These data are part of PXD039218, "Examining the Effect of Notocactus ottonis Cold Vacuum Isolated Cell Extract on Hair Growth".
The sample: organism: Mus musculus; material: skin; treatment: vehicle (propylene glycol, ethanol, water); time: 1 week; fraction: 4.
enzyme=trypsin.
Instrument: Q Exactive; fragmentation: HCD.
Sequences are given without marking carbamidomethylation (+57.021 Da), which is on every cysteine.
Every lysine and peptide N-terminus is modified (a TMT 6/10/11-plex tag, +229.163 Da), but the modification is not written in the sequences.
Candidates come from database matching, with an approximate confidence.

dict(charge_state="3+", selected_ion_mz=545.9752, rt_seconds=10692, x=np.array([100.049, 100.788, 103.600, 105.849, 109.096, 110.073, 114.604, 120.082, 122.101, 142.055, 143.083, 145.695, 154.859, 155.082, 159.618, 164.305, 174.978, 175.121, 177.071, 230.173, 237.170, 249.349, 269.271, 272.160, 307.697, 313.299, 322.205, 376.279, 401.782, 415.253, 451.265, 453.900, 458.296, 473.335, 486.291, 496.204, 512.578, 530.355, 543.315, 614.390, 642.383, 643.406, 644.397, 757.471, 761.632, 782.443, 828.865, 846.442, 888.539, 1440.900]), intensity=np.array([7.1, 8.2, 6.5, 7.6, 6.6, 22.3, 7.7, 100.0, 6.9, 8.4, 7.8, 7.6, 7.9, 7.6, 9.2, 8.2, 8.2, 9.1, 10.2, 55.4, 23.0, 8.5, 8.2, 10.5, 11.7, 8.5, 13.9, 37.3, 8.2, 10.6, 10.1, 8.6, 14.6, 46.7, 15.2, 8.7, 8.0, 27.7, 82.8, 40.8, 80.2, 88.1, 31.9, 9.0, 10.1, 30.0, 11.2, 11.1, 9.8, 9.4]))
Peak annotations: immonium F = 120.082, internal GP = 155.082, whole tag = 230.173, y_2++ = 237.170, y_4++ = 322.205, y_1 = 376.279, b_2 = 415.253, a_3 = 458.296, y_2 = 473.335, b_3 = 486.291, y_3 = 530.355, b_4 = 543.315, a_5 = 614.390, b_5 = 642.383, y_4 = 643.406, b_7-CH4SO = 782.443, b_7 = 846.442
Interpretation: GQAGVM(ox)GFP(ox)GPK
Reliability: fairly high
Could also be: none in contention
Molecular formula: C67[13C]8H120N16[15N]2O20S
Calculated mass: 1634.8856 Da
Bond coverage: 9 of 11
Measured neutral mass: 1634.904 Da
Residues the ladder does not order: G1-Q2, M6-G7